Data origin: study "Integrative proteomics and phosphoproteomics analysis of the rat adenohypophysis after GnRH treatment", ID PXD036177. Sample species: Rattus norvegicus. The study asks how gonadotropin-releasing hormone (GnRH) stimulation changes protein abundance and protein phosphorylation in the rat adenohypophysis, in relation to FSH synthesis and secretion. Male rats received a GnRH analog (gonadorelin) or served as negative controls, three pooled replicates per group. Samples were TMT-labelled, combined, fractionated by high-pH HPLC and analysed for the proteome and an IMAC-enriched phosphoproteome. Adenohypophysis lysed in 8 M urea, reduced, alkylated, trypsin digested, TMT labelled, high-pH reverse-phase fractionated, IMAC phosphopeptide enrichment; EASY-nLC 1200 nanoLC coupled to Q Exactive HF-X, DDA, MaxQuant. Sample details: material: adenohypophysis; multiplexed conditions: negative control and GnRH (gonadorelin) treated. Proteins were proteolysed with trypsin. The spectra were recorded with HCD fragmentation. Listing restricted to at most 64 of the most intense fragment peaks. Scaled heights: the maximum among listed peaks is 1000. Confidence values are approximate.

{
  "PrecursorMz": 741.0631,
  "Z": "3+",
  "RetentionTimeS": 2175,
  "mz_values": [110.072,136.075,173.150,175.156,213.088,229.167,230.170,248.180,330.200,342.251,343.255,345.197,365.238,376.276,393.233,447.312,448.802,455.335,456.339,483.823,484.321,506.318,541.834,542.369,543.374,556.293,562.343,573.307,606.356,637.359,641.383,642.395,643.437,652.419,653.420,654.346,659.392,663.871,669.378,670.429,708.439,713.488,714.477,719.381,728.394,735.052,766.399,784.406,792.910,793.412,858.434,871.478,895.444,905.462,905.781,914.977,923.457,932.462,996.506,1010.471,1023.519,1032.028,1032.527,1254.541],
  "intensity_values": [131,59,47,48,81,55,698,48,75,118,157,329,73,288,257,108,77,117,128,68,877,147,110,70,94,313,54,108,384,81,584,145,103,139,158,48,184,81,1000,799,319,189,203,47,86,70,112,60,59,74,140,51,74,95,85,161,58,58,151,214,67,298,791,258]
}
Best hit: [TMT6plex]-YLMEEDEDAYK[TMT6plex]K[TMT6plex]
Conf.: 99%
Mods: a TMT 6/10/11-plex tag on the N-terminus, a TMT 6/10/11-plex tag on K11 and a TMT 6/10/11-plex tag on K12
Molecular formula: C91[13C]12H160N17[15N]3O31S
Theoretical neutral mass: 2220.1593 Da
Share of listed intensity explained: 37%
Backbone bonds with an ion: 10 of 11
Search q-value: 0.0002
Measured neutral mass: 2220.167 Da
Order not shown by the fragments: Y10-K11
Ion assignments:
484.32: y4++
230.17: intact tag
606.36: y6++
376.28: y1
1254.54: b8
393.23: b1
1010.47: b6
914.98: y11++
506.32: b2
858.43: y10++
766.40: b4
541.83: y5++
728.39: y8++
663.87: y7++
637.36: b3
448.80: y3++
793.41: y9++ iso1
895.44: b5
365.24: a1
735.05: parent-H2O+++
784.41: y9-NH3++
136.08: Imm-Y
792.91: y9++
923.46: b11++
719.38: y8-H2O++